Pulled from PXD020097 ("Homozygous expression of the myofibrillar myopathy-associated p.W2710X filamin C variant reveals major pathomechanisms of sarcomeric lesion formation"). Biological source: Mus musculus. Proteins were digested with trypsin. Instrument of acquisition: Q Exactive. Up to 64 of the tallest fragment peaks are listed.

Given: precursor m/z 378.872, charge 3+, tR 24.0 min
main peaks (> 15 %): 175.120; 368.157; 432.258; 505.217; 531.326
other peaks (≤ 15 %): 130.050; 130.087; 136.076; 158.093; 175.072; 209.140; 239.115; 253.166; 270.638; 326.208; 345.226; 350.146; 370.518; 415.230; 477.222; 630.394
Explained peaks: y1 +R at 175.12; y3 +GL at 345.23; y4 +S at 432.26; y5 +V at 531.33; y6 +V at 630.39; b1 +(+27.99)-T at 130.05; b3 +TH at 368.16; b4 +H at 505.22; y1-NH3 at 158.09; y4-NH3 at 415.23; b3-H2O at 350.15; a4 at 477.22; int. TH at 239.12
Best match: (+27.99)-TTHHVVSGLR
Est. probability: 85%
PTMs: formylation on the N-terminus
Elemental formula: C48H79N17O15
Calculated monoisotopic mass: 1133.5942 Da
Share of listed intensity explained: 87%
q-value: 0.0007
Observed mass: 1133.594 Da
Order not shown by the fragments: T2-H3, G8-L9